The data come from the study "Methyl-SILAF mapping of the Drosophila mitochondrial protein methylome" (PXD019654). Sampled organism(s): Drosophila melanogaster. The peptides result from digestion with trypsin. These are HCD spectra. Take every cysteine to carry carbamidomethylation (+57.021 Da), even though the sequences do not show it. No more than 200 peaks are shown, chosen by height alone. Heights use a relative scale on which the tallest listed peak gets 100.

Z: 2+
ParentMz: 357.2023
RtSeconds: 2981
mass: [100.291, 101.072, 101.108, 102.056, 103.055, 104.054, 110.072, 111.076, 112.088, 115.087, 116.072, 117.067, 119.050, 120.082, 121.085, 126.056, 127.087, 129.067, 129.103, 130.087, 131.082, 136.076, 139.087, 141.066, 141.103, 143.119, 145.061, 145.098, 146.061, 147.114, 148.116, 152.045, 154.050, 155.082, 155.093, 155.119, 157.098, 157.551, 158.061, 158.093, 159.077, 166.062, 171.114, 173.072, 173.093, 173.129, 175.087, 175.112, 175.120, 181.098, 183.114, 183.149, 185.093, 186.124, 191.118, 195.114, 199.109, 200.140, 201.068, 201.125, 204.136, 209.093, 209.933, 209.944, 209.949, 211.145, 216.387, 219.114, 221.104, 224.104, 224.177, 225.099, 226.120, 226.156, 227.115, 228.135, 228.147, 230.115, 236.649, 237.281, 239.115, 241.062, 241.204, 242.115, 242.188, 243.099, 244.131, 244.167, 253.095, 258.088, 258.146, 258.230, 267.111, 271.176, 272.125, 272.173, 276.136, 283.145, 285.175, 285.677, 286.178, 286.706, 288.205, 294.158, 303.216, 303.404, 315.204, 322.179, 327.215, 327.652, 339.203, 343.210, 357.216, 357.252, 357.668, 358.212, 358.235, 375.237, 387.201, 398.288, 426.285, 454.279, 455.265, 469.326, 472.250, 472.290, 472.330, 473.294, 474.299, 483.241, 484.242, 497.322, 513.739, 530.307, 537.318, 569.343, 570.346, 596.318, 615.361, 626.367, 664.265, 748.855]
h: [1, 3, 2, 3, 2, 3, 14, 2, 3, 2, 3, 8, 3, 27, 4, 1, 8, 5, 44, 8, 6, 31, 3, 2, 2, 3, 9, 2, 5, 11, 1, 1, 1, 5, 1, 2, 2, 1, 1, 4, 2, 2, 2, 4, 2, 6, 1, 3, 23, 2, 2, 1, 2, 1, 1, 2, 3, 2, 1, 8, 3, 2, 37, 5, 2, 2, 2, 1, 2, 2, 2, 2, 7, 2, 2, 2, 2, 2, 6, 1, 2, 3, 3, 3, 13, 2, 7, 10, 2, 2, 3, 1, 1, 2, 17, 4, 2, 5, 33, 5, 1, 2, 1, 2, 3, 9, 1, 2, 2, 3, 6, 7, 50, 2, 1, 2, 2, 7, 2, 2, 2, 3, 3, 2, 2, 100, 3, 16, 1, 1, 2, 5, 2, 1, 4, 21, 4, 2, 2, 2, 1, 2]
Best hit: SGPPSIR (secure, 98%)
Chemical formula: C30H52N10O10
Mass error: +4.6 ppm
Share of listed intensity explained: 32%
Backbone bonds with an ion: 6 of 6
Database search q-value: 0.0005
Order not shown by the fragments: none
Peak identities: y1 +R 175.120, y2 +I 288.205, y3 +S 375.237, y4 +P 472.290, y4^2 236.649, y5 +P 569.343, y5^2 285.175, y6 +G 626.367, b2 +SG 145.061, b3 +P 242.115, y1-NH3 158.093, y2-NH3 271.176, y4-H2O 454.279, y4-NH3 455.265, y4-NH3^2 228.135, b3-H2O 224.104, a2 117.067, imm. R-NH3 112.088, y5^2 iso1 285.677, y5^2 iso2 286.178, y4 iso1 473.294, y4 iso2 474.299, y5 iso1 570.346